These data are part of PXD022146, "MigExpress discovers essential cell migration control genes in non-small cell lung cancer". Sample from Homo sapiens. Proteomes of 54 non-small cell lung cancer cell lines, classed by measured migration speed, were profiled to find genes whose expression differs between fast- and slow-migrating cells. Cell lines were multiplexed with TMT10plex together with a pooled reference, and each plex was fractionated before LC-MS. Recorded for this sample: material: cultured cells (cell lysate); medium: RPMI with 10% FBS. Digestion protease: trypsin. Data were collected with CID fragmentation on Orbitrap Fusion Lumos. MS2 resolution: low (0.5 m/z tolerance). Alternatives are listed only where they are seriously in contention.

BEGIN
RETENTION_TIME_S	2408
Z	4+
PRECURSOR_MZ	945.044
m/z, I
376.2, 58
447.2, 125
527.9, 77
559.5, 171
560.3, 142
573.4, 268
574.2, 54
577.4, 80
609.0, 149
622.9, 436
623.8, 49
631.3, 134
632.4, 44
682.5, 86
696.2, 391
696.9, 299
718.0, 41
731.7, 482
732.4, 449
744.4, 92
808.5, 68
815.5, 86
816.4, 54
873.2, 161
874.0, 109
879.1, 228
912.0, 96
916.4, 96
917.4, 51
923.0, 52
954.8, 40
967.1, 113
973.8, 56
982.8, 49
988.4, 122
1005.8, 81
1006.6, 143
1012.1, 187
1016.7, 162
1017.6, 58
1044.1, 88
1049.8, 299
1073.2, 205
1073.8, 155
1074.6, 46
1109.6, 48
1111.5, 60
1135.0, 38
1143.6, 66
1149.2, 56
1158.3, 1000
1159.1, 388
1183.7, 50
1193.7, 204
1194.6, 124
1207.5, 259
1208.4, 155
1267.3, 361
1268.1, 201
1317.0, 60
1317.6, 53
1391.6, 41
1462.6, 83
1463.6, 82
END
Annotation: 376.2 is y1, 447.2 is y2, 559.5 is a1, 573.4 is b6^2+, 622.9 is b7^2+, 631.3 is y4, 632.4 is y4 isotope, 682.5 is b2-H2O, 696.2 is b8^2+, 731.7 is b9^2+, 744.4 is y5, 808.5 is y11^2+, 815.5 is y6, 816.4 is y6 isotope, 879.1 is b18^3+, 912.0 is b19^3+, 916.4 is y7 or y13^2+, 923.0 is b13^2+, 954.8 is b20^3+, 967.1 is y14^2+, 973.8 is b14^2+, 988.4 is b21^3+, 1012.1 is b22^3+, 1016.7 is y15^2+, 1049.8 is b23^3+, 1109.6 is y17^2+, 1143.6 is y9, 1149.2 is y18-H2O^2+, 1158.3 is y18^2+, 1193.7 is y19^2+, 1267.3 is y20^2+, 1317.0 is y21^2+, 1317.6 is b18^2+, 1391.6 is b8, 1462.6 is b9, 1463.6 is b9 isotope
Shortlist:
#1 [TMT6plex]-K[TMT6plex]LGNNC[Carbamidomethyl]VFAPADVTSEK[TMT6plex]DVQTALALAK[TMT6plex], 99%
Modifications: a TMT 6/10/11-plex tag on the N-terminus, a TMT 6/10/11-plex tag on K1, carbamidomethylation on C6, a TMT 6/10/11-plex tag on K17 and a TMT 6/10/11-plex tag on K27
Elemental formula: C156[13C]16H286N38[15N]4O49S
Intensity explained: 61%
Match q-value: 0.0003
Source protein: 3-hydroxyacyl-CoA dehydrogenase type-2 (HSD17B10, Q99714)
Location: 53-79
Order not fixed by the main ion series: K1-C6, A11-D12, S15-E16, K17-D18, A24-L25